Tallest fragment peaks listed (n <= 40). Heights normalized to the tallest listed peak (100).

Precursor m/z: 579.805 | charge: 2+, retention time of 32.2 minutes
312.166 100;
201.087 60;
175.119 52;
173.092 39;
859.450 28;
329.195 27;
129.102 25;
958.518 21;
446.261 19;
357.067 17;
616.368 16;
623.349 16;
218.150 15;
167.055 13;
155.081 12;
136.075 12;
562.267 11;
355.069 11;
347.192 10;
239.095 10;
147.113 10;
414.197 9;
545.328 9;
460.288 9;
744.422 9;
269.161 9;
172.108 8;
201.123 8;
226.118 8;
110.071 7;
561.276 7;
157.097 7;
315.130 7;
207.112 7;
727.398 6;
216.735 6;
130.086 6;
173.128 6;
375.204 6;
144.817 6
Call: AEVDQAVVEAK (confidence 0.99)
Modified residues: none | Molecular formula: C49H83N13O19 | Monoisotopic mass: 1157.5928 Da | Backbone bonds with an ion: 9 of 10 | Protein match: Pyruvate dehydrogenase E1 component subunit alpha (A0A0F7SLV6) | Protein's organism: Phaffia rhodozyma
Identified fragments:
312.166 100 unassigned;
201.087 60 b2;
175.119 52 unassigned;
173.092 39 a2;
859.450 28 y8;
329.195 27 unassigned;
129.102 25 y1-H2O;
958.518 21 y9;
446.261 19 y4;
357.067 17 unassigned;
616.368 16 y6;
623.349 16 unassigned;
218.150 15 y2;
167.055 13 unassigned;
155.081 12 unassigned;
136.075 12 unassigned;
562.267 11 unassigned;
355.069 11 unassigned;
347.192 10 y3;
239.095 10 unassigned;
147.113 10 y1;
414.197 9 int(VDQA);
545.328 9 y5;
460.288 9 unassigned;
744.422 9 y7;
269.161 9 unassigned;
172.108 8 unassigned;
201.123 8 y2-NH3;
226.118 8 unassigned;
110.071 7 unassigned;
561.276 7 unassigned;
157.097 7 unassigned;
315.130 7 int(DQA);
207.112 7 unassigned;
727.398 6 y7-NH3;
216.735 6 unassigned;
130.086 6 y1-NH3;
173.128 6 unassigned;
375.204 6 unassigned;
144.817 6 unassigned

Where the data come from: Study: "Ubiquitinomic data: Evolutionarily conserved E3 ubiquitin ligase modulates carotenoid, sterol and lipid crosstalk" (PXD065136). The material is from Phaffia rhodozyma. Sample conditions: strain: CBS 6938; material: cells; time: 12 h culture; extract: K-ε-GG ubiquitin remnant peptide enrichment. Proteins were cut into peptides with trypsin. Precursors were fragmented using HCD; instrument: Q Exactive HF-X.